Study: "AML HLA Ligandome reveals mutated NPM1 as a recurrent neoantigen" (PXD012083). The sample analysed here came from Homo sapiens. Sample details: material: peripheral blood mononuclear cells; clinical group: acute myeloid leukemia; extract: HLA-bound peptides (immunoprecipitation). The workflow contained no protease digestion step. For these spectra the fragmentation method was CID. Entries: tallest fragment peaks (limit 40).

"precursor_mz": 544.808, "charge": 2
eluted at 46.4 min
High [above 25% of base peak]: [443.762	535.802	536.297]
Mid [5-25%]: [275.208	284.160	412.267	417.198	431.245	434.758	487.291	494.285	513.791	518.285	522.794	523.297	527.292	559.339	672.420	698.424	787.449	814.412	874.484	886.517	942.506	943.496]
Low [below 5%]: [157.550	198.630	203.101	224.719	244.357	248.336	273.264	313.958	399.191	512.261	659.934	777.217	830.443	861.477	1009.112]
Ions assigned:
275.208 → y(2)
412.267 → y(3)
559.339 → y(4)
672.420 → y(5)
787.449 → y(6)
886.517 → y(7)
443.762 → y(7)++
494.285 → y(8)++
203.101 → b(2)
417.198 → b(4)
814.412 → b(7)
942.506 → b(8)
434.758 → y(7)-H2O++
284.160 → b(3)-H2O
399.191 → b(4)-H2O
535.802 → precursor-H2O++
536.297 → precursor-NH3++
Candidate: TTVDIFHKK (99%)
Mods: none
Theoretical neutral mass: 1087.6026 Da
Share of listed intensity explained: 71%
Bonds covered: 8 of 8
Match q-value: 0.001
Measured neutral mass: 1087.601 Da